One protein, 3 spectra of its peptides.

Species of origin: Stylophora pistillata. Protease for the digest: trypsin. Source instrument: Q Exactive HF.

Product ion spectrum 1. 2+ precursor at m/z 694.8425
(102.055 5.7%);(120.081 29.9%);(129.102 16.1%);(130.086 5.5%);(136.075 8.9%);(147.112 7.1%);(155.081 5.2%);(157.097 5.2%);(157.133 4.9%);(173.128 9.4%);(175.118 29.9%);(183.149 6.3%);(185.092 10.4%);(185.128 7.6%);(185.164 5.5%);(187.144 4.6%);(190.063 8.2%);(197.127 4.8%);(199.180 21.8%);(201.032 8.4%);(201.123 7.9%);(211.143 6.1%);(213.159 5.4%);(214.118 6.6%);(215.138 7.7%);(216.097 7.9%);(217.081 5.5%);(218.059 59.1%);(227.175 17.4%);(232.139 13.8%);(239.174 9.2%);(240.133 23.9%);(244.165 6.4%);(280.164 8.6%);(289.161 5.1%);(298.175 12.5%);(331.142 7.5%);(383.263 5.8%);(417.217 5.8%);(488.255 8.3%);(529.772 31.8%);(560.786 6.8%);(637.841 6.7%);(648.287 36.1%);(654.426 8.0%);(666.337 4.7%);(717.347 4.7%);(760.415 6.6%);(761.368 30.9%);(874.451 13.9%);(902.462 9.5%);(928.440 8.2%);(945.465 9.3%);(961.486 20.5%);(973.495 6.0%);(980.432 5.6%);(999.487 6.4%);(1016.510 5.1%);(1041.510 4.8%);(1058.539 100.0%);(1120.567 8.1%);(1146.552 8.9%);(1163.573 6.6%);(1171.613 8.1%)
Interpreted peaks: y1+ +R 175.118 | y2+ +N 289.161 | y3+ +Q 417.217 | y4+ +A 488.255 | y5+ +C(cam) 648.287 | y6+ +L 761.368 | y7+ +I 874.451 | y8+ +S 961.486 | y9+ +P 1058.539 | y9++ 529.772 | y10+ +L 1171.613 | b2+ +GC(cam) 218.059 | b3+ +L 331.142 | y9-NH3+ 1041.510 | a2+ 190.063 | internal PS-CO 157.097 | internal SI-CO 173.128 | internal LP-CO 183.149 | internal PS 185.092 | internal IL-CO 199.180 | internal SI 201.123 | internal LP 211.143 | internal IL 227.175 | internal LPS-H2O 280.164 | internal LPS 298.175
Assignment: GC(cam)LPSILC(cam)AQNR
Confidence: 0.99
Competing matches: none close

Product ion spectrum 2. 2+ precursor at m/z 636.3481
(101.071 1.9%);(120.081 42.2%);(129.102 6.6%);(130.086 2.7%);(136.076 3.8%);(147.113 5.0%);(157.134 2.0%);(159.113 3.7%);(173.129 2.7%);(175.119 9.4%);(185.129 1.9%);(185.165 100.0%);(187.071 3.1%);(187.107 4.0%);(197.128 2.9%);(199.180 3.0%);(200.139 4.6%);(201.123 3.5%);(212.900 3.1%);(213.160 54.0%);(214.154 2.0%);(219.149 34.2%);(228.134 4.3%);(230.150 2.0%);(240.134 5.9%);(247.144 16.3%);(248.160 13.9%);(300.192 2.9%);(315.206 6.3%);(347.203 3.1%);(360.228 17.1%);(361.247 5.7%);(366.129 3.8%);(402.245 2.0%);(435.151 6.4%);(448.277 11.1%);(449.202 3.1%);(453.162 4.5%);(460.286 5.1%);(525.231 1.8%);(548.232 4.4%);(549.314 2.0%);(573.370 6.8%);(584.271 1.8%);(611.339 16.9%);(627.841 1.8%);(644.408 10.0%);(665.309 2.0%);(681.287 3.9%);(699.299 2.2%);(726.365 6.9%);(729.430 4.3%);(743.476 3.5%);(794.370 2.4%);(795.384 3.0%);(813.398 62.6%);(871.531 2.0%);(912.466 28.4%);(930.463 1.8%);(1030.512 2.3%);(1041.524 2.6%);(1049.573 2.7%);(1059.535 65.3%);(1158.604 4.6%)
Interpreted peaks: y1+ +K 147.113 | y2+ +T 248.160 | y3+ +I 361.247 | y4+ +S 448.277 | y5+ +Y 611.339 | y6+ +D 726.365 | y7+ +S 813.398 | y8+ +V 912.466 | y9+ +F 1059.535 | y10+ +V 1158.604 | b2+ +LV 213.160 | b3+ +F 360.228 | y1-H2O+ 129.102 | y1-NH3+ 130.086 | y2-H2O+ 230.150 | y7-H2O+ 795.384 | y9-H2O+ 1041.524 | a2+ 185.165 | internal VS-CO 159.113 | internal SI-CO 173.129 | internal VS 187.107 | internal SI 201.123 | internal VF-CO 219.149 | internal VF 247.144 | internal SDY 366.129 | internal FVSD 449.202 | internal SDYS 453.162 | imm. F 120.081 | imm. Y 136.076
Assignment: LVFVSDYSITK
Confidence: 0.99
Competing matches: none close

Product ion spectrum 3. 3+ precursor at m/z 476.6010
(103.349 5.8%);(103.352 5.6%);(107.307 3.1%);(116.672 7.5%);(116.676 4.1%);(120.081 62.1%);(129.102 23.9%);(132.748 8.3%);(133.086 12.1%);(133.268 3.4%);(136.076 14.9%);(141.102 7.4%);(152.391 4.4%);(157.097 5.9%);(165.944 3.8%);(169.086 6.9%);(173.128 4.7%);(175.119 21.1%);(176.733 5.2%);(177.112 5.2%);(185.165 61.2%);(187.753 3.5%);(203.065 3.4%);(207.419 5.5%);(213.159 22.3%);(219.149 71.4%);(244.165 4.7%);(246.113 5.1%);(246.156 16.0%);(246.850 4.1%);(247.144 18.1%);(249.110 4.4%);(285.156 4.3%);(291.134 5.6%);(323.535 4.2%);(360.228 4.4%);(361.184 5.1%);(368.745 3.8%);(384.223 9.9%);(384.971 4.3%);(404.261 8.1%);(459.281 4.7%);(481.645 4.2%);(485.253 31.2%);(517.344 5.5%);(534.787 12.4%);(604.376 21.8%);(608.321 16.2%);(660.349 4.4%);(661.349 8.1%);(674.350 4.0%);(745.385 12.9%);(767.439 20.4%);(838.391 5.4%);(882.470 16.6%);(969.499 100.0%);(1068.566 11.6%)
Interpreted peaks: y1+ +R 175.119 | y3+ +TK 404.261 | y4+ +I 517.344 | y5+ +S 604.376 | y6+ +Y 767.439 | y6++ 384.223 | y7+ +D 882.470 | y8+ +S 969.499 | y8++ 485.253 | y9+ +V 1068.566 | y9++ 534.787 | y10++ +F 608.321 | b2+ +LV 213.159 | b3+ +F 360.228 | b6+ +VSD 661.349 | a2+ 185.165 | internal SD 203.065 | internal VF-CO 219.149 | internal VF 247.144 | imm. F 120.081 | imm. Y 136.076
Assignment: LVFVSDYSITKR
Confidence: 0.99
Competing matches: none close

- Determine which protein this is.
  Deleted in malignant brain tumors 1 protein (Dmbt1, A0A2B4SY77).

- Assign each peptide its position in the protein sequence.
  LVFVSDYSITK (84-94), LVFVSDYSITKR (84-95), GCLPSILCAQNR (374-385).

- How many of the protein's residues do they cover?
  24 of its 629 residues (4%).